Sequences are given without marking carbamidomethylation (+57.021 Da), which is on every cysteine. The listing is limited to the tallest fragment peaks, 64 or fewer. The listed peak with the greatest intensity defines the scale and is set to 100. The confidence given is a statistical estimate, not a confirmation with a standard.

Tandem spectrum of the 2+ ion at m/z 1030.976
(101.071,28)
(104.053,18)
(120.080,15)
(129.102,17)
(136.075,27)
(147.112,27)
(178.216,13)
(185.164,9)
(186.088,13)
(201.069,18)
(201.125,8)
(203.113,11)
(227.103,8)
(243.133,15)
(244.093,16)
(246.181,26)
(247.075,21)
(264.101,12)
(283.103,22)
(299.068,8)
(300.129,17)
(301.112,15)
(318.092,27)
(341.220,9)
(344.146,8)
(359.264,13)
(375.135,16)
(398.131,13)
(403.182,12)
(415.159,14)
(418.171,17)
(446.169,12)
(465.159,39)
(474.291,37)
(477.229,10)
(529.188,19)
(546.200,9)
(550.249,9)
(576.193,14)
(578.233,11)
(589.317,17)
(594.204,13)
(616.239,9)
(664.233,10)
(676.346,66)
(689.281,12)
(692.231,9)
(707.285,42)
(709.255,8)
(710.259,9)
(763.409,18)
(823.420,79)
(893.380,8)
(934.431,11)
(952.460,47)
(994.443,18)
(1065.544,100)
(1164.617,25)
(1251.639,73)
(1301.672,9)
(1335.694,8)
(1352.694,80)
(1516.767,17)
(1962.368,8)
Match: MDQGNYTSVLEFSDDIVK (99%)
Molecular formula: C89H137N21O33S | Share of listed intensity explained: 68% | Backbone bonds with an ion: 15 of 17 | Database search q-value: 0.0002 | Neutral mass: 2059.937 Da | Order taken from the database: M1-D2, G4-N5
Labelled peaks: 101.071 immonium Q, 104.053 immonium M, 120.080 immonium F, 129.102 y1-18, 136.075 immonium Y, 147.112 y1, 186.088 QG internal, 243.133 LE internal, 244.093 DQ internal, 246.181 y2, 247.075 b2, 300.129 QGN internal, 301.112 DQG internal, 318.092 SDD internal, 344.146 DDI internal, 359.264 y3, 375.135 b3, 415.159 DQGN internal, 465.159 FSDD internal, 474.291 y4, 546.200 b5, 589.317 y5, 676.346 y6, 692.231 b6-17, 709.255 b6, 823.420 y7, 952.460 y8, 1065.544 y9, 1164.617 y10, 1251.639 y11, 1352.694 y12

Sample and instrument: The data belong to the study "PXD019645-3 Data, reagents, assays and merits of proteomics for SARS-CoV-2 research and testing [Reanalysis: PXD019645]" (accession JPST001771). Experimental condition: material: cells. The digesting enzyme was trypsin. The instrument used was Orbitrap Fusion Lumos.